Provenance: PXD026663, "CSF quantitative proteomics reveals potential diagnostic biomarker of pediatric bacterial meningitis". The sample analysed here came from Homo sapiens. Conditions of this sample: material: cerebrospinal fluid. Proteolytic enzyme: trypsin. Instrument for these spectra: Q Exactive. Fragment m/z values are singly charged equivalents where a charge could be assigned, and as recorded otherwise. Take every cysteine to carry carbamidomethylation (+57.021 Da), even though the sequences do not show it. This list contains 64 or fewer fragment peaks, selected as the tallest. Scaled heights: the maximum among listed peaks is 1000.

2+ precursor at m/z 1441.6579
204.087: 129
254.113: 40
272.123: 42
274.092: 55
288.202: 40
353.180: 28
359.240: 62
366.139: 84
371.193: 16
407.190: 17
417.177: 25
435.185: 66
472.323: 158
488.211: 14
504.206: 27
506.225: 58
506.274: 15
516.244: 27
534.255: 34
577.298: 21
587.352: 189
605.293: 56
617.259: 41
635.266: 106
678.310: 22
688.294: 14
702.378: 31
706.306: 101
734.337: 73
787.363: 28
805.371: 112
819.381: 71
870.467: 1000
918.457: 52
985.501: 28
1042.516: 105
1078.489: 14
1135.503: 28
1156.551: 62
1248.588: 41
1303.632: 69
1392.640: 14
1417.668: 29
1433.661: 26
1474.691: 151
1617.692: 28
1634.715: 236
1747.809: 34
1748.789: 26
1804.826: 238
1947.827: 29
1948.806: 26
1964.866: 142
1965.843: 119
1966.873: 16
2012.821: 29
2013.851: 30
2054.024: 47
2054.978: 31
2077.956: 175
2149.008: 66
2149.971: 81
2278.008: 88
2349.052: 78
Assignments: y2 +LR 288.202; y3 +A 359.240; y4 +L 472.323; y5 +D 587.352; y6 +D 702.378; y8 +PA 870.467; y9 +D 985.501; y10 +G 1042.516; y11 +N 1156.551; y12 +F 1303.632; y13 +N 1417.668; y14 +G 1474.691; y15 +C 1634.715; y16 +L 1747.809; y17 +G 1804.826; y18 +C 1964.866; y19 +L 2077.956; y20 +A 2149.008; y21 +E 2278.008; y22 +A 2349.052; b4 371.193; b5 +Y 534.255; b6 +A 605.293; b7 +E 734.337; b8 +A 805.371; b9 +L 918.457; b10 +C 1078.489; b11 +G 1135.503; b12 +L 1248.588; b19 2012.821; y15-NH3 1617.692; y18-NH3 1947.827; b4-H2O 353.180; b5-H2O 516.244; b8-H2O 787.363; a6 577.298; internal-PSS-H2O 254.113; internal-PSS 272.123; internal-PSSY 435.185; internal-PSSYA 506.225; internal-PSSYAE 635.266
Rank 1: VPSSYAEALCGLCGNFNGDPADDLALR
Assignment confidence: 0.99
Modified residues: only the fixed ones
Molecular formula: C122H188N34O43S2
Calculated monoisotopic mass: 2881.3011 Da
Share of listed intensity explained: 79%
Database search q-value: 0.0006
Organism: Homo sapiens
Observed mass: 2881.301 Da